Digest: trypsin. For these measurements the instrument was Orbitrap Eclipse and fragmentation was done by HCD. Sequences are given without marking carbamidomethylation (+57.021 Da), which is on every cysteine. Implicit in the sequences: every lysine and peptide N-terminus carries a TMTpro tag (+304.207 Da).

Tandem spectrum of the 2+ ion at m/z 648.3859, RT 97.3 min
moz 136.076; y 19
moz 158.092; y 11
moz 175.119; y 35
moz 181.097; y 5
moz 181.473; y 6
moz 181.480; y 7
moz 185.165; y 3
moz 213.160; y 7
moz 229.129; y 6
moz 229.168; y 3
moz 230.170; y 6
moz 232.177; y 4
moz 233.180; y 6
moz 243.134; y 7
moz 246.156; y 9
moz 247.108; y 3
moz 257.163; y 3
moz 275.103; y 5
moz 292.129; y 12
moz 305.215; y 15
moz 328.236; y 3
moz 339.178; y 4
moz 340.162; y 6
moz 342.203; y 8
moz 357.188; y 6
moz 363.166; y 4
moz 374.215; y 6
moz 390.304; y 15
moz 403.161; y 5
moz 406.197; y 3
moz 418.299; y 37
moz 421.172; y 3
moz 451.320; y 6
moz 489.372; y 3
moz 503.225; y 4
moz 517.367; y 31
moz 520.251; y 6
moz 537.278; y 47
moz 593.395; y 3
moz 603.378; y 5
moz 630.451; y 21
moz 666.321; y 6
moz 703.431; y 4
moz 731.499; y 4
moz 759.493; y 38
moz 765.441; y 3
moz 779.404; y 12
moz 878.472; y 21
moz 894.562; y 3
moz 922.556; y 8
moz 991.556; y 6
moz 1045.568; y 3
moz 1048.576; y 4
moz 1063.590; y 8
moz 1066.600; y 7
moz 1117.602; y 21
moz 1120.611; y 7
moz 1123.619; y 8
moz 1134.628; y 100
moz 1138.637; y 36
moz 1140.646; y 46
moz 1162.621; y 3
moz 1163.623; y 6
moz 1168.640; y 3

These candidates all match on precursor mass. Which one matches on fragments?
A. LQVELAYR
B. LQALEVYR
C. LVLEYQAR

C, sequence LVLEYQAR.

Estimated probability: 99%
Ions assigned: 136.076 (immonium Y) | 158.092 (y1-NH3) | 175.119 (y1) | 185.165 (int(VL-CO)) | 213.160 (int(VL)) | 229.129 (y2-NH3) | 243.134 (int(LE)) | 246.156 (y2) | 292.129 (int(YQ)) | 305.215 (whole tag) | 342.203 (int(VLE)) | 357.188 (y3-NH3) | 363.166 (int(YQA)) | 374.215 (y3) | 390.304 (a1) | 403.161 (int(EYQ-H2O)) | 406.197 (int(LEY)) | 418.299 (b1) | 421.172 (int(EYQ)) | 489.372 (a2) | 517.367 (b2) | 520.251 (y4-NH3) | 537.278 (y4) | 630.451 (b3) | 666.321 (y5) | 731.499 (a4) | 759.493 (b4) | 779.404 (y6) | 878.472 (y7) | 894.562 (a5) | 922.556 (b5)